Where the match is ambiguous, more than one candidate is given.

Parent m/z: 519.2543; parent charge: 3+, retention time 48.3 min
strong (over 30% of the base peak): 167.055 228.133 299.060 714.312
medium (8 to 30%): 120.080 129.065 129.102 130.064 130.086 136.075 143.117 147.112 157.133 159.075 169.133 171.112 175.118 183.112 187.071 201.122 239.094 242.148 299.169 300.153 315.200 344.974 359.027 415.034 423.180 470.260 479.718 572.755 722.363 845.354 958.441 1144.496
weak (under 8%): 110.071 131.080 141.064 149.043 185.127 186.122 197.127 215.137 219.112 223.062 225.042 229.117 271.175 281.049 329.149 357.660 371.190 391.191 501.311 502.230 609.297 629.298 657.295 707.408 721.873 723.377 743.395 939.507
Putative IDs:
1) GAVAIGELMGHESER (prob. 0.99)
Calculated monoisotopic mass: 1554.7460 Da
Intensity explained: 35%
Bond coverage: 10 of 14
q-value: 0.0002
From protein: 2-dehydropantoate 2-reductase (NITMOv2_2466, A0A0K2GDD7)
Measured neutral mass: 1554.741 Da
Annotation: 110.071 [Imm-H], 129.065 [b2], 175.118 [y1], 228.133 [b3], 242.148 [internal AVA], 271.175 [a4], 299.169 [b4], 300.153 [internal IGE], 329.149 [y5^2], 357.660 [y6^2], 371.190 [internal AIGE], 391.191 [y3], 423.180 [y7^2], 479.718 [y8^2], 572.755 [y10^2], 629.298 [y11^2], 657.295 [y5], 714.312 [y6], 845.354 [y7], 958.441 [y8], 1144.496 [y10]

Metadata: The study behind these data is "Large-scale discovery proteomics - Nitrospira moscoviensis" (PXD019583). Organism of origin: Nitrospira moscoviensis. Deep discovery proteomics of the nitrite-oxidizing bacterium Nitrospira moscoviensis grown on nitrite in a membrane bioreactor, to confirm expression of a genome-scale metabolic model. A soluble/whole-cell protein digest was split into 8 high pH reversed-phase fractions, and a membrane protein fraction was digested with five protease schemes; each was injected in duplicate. Sample details: run type: fraction series; strain: M-1; genome: NZ_CP011801.1; material: cells; medium: NOB mineral salts medium with nitrite; setting: membrane bioreactor, steady state; extract: soluble protein fraction, high pH reversed-phase fractionated; fraction: high pH fraction 3. For digestion, trypsin was used. MS/MS acquired on Q Exactive.